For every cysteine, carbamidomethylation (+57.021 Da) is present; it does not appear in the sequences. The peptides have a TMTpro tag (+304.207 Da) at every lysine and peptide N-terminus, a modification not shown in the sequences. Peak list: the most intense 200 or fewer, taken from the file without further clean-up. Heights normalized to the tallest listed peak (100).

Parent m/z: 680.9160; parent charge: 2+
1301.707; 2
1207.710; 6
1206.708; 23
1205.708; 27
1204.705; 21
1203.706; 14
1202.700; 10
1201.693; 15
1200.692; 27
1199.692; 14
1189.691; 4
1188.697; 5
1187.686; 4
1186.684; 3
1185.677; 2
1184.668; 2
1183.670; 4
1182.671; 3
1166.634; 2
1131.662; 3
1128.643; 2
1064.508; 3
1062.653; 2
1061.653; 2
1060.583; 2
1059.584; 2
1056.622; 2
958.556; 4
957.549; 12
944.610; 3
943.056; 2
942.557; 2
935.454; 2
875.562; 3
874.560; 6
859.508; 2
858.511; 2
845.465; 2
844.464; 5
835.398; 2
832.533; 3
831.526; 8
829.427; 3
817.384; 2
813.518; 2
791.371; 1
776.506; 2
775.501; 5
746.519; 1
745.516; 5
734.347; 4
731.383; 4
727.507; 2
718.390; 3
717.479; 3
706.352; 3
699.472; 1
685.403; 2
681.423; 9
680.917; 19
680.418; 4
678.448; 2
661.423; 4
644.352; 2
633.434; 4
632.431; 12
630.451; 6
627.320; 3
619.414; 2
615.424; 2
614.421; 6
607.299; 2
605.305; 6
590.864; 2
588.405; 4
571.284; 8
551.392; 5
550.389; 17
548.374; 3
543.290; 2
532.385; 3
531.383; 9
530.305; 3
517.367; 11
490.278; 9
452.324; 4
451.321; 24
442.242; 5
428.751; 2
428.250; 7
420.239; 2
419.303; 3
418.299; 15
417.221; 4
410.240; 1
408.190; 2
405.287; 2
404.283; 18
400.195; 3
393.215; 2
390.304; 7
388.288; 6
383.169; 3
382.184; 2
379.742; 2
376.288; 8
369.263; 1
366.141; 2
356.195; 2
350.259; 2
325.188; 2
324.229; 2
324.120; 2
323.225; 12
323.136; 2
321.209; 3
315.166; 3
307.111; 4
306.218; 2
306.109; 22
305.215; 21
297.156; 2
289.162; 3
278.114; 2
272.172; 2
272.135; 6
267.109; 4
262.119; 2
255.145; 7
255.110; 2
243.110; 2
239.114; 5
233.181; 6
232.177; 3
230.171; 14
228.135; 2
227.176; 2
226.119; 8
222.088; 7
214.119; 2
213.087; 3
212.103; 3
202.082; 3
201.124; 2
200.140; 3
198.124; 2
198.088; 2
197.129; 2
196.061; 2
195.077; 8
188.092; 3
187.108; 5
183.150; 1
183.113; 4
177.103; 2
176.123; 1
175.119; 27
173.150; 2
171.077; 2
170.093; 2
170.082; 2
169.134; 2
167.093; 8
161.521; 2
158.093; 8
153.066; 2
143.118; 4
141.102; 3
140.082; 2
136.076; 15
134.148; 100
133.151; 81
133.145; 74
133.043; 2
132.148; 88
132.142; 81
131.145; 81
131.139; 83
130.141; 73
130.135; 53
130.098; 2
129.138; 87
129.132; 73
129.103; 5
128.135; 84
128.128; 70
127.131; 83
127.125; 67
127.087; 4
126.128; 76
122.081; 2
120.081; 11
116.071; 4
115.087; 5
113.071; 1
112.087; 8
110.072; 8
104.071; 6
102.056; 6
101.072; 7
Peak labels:
175.119	y1 +R
289.162	y2 +N
417.221	y3 +Q
530.305	y4 +I
644.352	y5 +N
731.383	y6 +S
844.464	y7 +L
957.549	y8 +I
404.283	b1 +V
517.367	b2 +I
630.451	b3 +L
717.479	b4 +S
831.526	b5 +N
944.610	b6 +I
158.093	y1-NH3
272.135	y2-NH3
400.195	y3-NH3
627.320	y5-NH3
699.472	b4-H2O
813.518	b5-H2O
376.288	a1
680.917	precursor++
101.072	immonium Q
112.087	immonium R-NH3
305.215	tag ion
126.128	reporter ion
127.125	reporter ion
127.131	reporter ion
128.128	reporter ion
128.135	reporter ion
129.132	reporter ion
129.138	reporter ion
130.135	reporter ion
130.141	reporter ion
131.139	reporter ion
131.145	reporter ion
132.142	reporter ion
132.148	reporter ion
133.145	reporter ion
133.151	reporter ion
134.148	reporter ion
176.123	y1 isotope
306.218	tag ion isotope
405.287	b1 isotope
681.423	precursor++ isotope
832.533	b5 isotope
845.465	y7 isotope
958.556	y8 isotope
Assignment: VILSNIQNR
Chance of being right: 0.99
PTMs: only the fixed ones
Elemental formula: C53[13C]7H106N16[15N]2O17
Theoretical neutral mass: 1359.8159 Da
Share of listed intensity explained: 67%
Protein: Tetratricopeptide repeat protein 7B (TTC7B, Q86TV6)
Taxon: Homo sapiens
Neutral mass: 1359.817 Da
Residues the ladder does not order: none

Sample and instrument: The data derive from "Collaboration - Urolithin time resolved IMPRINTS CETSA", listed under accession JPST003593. Derived from Homo sapiens. Sample conditions: strain: HEK293; material: cells; fraction: 18. Digestion of the proteins employed trypsin. Instrument = Q Exactive; fragmentation = HCD.